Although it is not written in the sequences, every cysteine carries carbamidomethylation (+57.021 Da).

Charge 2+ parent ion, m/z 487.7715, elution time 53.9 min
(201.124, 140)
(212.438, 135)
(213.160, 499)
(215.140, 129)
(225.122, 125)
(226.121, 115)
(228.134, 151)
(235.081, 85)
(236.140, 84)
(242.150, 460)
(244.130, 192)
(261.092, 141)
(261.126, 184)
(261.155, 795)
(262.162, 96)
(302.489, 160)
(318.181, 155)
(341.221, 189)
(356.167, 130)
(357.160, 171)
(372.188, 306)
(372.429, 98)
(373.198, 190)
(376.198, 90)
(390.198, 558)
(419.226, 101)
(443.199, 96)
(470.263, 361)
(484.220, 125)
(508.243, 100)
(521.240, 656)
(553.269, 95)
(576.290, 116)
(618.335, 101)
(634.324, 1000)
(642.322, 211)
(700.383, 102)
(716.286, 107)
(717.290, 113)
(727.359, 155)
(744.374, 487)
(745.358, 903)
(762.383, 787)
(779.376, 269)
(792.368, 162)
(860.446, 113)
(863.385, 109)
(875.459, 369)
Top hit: VLQLMENK [99%]
Modifications: none; Chemical formula: C42H75N11O13S; Share of listed intensity explained: 63%; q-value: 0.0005; Protein's organism: Homo sapiens; Observed mass: 973.528 Da
Explained peaks:
* 213.160 = b2
* 242.150 = LQ internal
* 244.130 = y2-NH3
* 261.092 = ME internal
* 261.126 = y4^2+
* 261.155 = y2
* 341.221 = b3
* 372.188 = y3-H2O
* 390.198 = y3
* 521.240 = y4
* 634.324 = y5
* 744.374 = y6-H2O
* 745.358 = y6-NH3
* 762.383 = y6
* 875.459 = y7

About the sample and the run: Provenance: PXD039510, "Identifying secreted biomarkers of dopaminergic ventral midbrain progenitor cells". Organism of origin: Homo sapiens. The protease here was trypsin. Fragmentation technique: HCD.